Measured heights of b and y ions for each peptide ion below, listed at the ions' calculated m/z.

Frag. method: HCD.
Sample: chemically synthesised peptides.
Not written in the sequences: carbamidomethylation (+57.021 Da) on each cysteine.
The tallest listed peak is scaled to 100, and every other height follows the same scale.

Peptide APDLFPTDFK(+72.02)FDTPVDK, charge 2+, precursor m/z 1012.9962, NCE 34
147.113(52) "y1"
169.097(46) "b2"
262.140(33) "y2"
284.124(100) "b3"
397.208(56) "b4"
458.261(83) "y4"
544.277(25) "b5"
559.309(34) "y5"
674.336(31) "y6"
1021.520(26) "y8"
1481.716(77) "y12"

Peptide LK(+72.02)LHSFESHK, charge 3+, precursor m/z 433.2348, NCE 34
147.113(100) "y1"
282.679(24) "b4^2"
284.172(34) "y2"
314.207(57) "b2"
324.161(3) "y5^2"
326.195(4) "b5^2"
371.204(39) "y3"
427.292(18) "b3"
436.206(55) "y7^2"
492.749(15) "y8^2"
500.246(33) "y4"
564.350(12) "b4"
592.807(33) "y9^2"
647.315(32) "y5"
651.382(9) "b5"
734.347(92) "y6"
871.406(39) "y7"
927.493(3) "b7"
984.490(5) "y8"
1014.525(3) "b8"

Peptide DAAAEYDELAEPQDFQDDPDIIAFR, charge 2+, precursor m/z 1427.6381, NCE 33
175.119(10) "y1"
187.071(5) "b2"
258.108(15) "b3"
322.187(8) "y2"
329.146(10) "b4"
393.224(15) "y3"
458.188(17) "b5"
506.309(11) "y4"
619.393(27) "y5"
621.251(8) "b6"
831.472(100) "y7"
865.321(9) "b8"
946.499(17) "y8"
1061.526(4) "y9"
1189.585(7) "y10"
1336.653(17) "y11"
1451.680(6) "y12"
1676.792(59) "y14"
1805.834(6) "y15"
1876.871(7) "y16"